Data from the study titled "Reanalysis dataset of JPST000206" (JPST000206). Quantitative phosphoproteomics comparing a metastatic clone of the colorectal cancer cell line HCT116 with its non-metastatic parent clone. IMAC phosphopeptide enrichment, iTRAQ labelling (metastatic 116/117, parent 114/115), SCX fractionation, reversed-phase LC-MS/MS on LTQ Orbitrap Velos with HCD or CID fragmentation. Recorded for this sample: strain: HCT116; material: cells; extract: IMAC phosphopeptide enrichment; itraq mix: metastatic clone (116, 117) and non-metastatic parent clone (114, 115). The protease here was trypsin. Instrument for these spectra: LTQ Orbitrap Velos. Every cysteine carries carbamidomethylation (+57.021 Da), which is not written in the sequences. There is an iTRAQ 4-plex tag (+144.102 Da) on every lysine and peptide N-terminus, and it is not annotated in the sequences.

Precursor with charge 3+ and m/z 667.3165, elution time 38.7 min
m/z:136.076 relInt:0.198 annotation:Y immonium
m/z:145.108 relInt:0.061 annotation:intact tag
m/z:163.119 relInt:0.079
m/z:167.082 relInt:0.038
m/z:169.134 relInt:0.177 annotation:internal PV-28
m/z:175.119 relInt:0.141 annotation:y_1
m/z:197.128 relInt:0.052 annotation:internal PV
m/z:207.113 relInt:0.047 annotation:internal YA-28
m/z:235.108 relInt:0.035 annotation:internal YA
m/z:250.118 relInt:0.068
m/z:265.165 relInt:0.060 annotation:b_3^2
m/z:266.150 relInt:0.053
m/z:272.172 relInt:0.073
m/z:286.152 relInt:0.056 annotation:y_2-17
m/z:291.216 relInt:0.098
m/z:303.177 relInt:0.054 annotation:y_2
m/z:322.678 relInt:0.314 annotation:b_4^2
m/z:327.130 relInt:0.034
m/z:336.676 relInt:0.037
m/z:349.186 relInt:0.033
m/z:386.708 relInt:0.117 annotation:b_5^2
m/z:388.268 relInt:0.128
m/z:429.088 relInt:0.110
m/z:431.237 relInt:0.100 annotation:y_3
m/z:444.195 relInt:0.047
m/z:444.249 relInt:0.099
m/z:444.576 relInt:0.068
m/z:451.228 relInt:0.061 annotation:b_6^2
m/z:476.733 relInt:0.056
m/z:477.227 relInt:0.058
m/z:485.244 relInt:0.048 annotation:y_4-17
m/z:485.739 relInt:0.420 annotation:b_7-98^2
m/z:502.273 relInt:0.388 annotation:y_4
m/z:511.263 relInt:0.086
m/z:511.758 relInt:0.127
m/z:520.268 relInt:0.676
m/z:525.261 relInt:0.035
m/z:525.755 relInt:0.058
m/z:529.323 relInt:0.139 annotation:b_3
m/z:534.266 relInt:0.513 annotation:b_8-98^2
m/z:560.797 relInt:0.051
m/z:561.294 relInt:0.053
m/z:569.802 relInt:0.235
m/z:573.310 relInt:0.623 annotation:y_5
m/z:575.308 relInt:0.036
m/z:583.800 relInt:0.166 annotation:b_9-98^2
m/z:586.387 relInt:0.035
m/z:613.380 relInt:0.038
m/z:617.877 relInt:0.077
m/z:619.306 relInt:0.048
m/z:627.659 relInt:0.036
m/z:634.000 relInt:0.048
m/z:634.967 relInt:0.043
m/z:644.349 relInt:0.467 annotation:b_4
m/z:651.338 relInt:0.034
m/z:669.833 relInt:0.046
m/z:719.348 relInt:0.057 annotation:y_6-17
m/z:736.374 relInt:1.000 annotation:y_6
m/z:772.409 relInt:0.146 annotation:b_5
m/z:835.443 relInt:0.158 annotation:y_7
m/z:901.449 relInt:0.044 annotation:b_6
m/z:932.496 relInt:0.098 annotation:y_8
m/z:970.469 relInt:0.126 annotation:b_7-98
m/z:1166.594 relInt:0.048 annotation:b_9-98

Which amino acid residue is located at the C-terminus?
Arginine, written R.

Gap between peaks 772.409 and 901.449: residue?
The residue matching the gap of 129.040 is glutamate (E), residue mass 129.043.

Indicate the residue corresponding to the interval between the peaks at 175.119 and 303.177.
The peaks are 128.058 apart, matching glutamine (Q) with residue mass 128.059.

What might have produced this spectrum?
  RLDDQES(+79.97)PVYAAQQR: very strong